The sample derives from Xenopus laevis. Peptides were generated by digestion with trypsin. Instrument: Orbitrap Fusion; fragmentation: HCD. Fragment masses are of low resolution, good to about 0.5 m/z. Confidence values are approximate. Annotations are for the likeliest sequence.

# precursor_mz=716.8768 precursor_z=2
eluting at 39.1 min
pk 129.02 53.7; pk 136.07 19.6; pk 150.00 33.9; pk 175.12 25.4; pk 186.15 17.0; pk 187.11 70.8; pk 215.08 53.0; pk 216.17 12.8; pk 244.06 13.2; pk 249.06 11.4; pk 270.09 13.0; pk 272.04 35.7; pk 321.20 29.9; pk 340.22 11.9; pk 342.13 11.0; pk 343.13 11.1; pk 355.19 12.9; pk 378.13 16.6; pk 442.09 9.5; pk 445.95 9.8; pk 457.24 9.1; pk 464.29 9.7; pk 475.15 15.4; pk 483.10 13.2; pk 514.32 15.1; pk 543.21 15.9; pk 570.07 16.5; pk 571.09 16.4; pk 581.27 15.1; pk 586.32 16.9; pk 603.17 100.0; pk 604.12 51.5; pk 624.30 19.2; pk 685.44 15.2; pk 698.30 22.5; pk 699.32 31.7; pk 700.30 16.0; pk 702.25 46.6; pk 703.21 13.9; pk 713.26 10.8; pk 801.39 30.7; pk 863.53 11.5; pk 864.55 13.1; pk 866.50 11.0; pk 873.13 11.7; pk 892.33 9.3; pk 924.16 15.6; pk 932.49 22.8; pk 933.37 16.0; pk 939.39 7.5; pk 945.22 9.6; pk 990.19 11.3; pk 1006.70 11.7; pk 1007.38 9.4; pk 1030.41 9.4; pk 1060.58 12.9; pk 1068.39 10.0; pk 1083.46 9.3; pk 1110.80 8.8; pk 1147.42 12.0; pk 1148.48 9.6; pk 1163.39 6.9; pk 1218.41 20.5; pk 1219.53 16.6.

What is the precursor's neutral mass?
1431.739 Da, where the mass equals 2 times (m/z − 1.00728).

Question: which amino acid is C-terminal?
It is lysine (K).

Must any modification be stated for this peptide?
No, none.

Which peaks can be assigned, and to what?
* 129.02 = y_1-H2O
* 186.15 = y_2-H2O
* 187.11 = a_2
* 215.08 = b_2
* 355.19 = b_4-H2O
* 378.13 = y_4
* 483.10 = b_5-H2O
* 603.17 = y_6
* 604.12 = y_6 13C
* 702.25 = y_7
* 703.21 = y_7 13C
* 713.26 = b_7-H2O
* 801.39 = y_8
* 932.49 = y_9
* 933.37 = y_9 13C
* 1060.58 = y_10
* 1147.42 = y_11
* 1148.48 = y_11 13C
* 1218.41 = y_12
* 1219.53 = y_12 13C

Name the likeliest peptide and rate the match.
  TLASQMVVPQSSGK, probability 0.99

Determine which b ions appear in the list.
b2.